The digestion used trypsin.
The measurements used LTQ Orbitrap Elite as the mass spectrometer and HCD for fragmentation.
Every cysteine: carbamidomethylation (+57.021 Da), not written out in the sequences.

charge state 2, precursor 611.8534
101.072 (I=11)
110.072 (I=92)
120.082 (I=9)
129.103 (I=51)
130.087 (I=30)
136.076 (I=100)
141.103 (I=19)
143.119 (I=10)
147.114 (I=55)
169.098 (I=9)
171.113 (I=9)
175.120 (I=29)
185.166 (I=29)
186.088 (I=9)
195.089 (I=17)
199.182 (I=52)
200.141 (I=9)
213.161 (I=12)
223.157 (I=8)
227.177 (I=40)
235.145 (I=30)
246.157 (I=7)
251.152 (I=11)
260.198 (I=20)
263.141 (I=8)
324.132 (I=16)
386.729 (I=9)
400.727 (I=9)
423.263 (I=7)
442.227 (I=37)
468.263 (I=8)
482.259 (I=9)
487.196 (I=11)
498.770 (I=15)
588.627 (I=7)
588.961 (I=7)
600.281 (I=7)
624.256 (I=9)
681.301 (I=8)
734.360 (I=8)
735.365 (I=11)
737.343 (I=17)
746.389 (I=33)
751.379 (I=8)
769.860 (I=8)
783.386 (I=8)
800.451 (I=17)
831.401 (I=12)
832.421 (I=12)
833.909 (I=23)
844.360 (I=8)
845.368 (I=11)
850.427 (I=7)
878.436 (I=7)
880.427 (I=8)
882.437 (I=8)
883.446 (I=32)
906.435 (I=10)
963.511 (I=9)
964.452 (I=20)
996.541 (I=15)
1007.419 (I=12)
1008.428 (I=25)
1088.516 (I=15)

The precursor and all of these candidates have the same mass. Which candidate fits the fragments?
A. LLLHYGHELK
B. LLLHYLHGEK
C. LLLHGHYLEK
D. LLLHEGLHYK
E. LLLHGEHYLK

The peptide is LLLHGEHYLK (E). Matched b and y ions stand at 10 for A, 7 for B, 7 for C, 7 for D and 13 for E.

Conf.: very high
Annotated peaks: y1 = 147.114, y2 = 260.198, y3 = 423.263, y6 = 746.389, y7 = 883.446, y7^2 = 442.227, y8 = 996.541, y8^2 = 498.770, b2 = 227.177, b7 = 800.451, b7^2 = 400.727, b8 = 963.511, b8^2 = 482.259, y1-H2O = 129.103, y1-NH3 = 130.087, a2 = 199.182, int HG = 195.089, int LH-CO = 223.157, int LH = 251.152, int HGE = 324.132, int GEHY = 487.196, Imm-H = 110.072, Imm-Y = 136.076